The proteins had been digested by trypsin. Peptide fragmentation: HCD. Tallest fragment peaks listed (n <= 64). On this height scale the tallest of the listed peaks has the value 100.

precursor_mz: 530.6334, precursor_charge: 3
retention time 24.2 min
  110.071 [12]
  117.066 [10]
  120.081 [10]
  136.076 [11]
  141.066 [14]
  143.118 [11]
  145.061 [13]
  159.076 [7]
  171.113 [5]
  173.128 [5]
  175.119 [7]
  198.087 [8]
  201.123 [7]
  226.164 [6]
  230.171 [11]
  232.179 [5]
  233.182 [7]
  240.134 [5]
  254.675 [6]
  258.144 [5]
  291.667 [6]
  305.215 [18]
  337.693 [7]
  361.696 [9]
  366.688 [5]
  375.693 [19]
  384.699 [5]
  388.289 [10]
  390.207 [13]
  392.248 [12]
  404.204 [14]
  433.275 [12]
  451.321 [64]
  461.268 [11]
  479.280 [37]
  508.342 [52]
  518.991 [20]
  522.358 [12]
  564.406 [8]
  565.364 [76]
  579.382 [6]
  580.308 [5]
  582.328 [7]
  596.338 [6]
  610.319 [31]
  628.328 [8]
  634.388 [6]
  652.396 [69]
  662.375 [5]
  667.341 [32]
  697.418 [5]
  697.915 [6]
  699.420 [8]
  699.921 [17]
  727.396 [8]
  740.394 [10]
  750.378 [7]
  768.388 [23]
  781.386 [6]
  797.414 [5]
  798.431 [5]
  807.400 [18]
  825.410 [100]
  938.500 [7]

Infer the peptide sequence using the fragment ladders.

Converting the precursor at m/z 530.6334 (3+) to neutral mass gives 1588.878 Da.

y-ion ladder, read starting at the C-terminus, from H2O plus a proton (19.018):
y1 451.321: +432.303 = K(+304.21)
y2 508.342: +57.021 = G
y3 565.364: +57.022 = G
y4 652.396: +87.032 = S
Delta (MH+ - last y): 937.49 = a gap (residues unknown)

From a start of one proton (1.007), the b ions read from the N-terminal end:
b1 392.248: +391.241 = S with the terminal +304.21
b2 479.280: +87.032 = S
b3 610.319: +131.039 = M
b4 667.341: +57.022 = G
b5 768.388: +101.047 = T
b6 825.410: +57.022 = G
b7 938.500: +113.090 = L/I

The peptide assignment is [TMTpro]-SSMGTGLSGGK[TMTpro], for which the calculated mass is 1588.874 Da. The ladders do not distinguish L from I.

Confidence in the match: 0.99
Explained peaks:
m/z 451.321: y1
m/z 226.164: y1²⁺
m/z 508.342: y2
m/z 254.675: y2²⁺
m/z 565.364: y3
m/z 652.396: y4
m/z 392.248: b1
m/z 479.280: b2
m/z 610.319: b3
m/z 667.341: b4
m/z 768.388: b5
m/z 825.410: b6
m/z 938.500: b7
m/z 634.388: y4-H2O
m/z 461.268: b2-H2O
m/z 750.378: b5-H2O
m/z 807.400: b6-H2O
m/z 582.328: a3
m/z 740.394: a5
m/z 797.414: a6
m/z 117.066: int SG-CO
m/z 141.066: int GT-H2O
m/z 143.118: int GL-CO
m/z 145.061: int SG
m/z 159.076: int GT
m/z 171.113: int GL
m/z 173.128: int LS-CO
m/z 201.123: int LS
m/z 240.134: int GLS-H2O
m/z 258.144: int GLS
m/z 305.215: tag ion